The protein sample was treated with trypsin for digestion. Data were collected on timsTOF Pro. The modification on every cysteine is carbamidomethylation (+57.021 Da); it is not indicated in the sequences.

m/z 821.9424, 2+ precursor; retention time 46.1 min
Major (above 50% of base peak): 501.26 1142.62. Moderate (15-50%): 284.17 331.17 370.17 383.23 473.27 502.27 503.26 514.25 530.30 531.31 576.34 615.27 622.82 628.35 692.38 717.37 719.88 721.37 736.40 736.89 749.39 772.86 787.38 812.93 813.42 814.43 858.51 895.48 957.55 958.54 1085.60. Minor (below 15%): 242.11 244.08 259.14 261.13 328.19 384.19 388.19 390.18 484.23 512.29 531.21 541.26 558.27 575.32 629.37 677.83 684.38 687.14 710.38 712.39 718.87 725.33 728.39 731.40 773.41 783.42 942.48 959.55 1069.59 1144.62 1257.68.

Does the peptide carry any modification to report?
No modifications to list.

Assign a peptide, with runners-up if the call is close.
TASQLGQTNLVFVHK [confident, 99%]

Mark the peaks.
1142.62 -> y10; 501.26 -> b5; 370.17 -> b4-H2O; 530.30 -> y4; 957.55 -> y8; 284.17 -> y2; 813.42 -> precursor-NH3^2; 383.23 -> y3; 692.38 -> y12^2; 473.27 -> a5; 1085.60 -> y9; 787.38 -> b8; 628.35 -> y11^2; 812.93 -> precursor-H2O^2; 242.11 -> b3-H2O; 558.27 -> b6; 629.37 -> y5; 512.29 -> y4-H2O; 541.26 -> b6-NH3; 388.19 -> b4; 484.23 -> b5-NH3

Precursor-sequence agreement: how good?
The calculated m/z comes out at 821.9492, for an error of -8.3 ppm.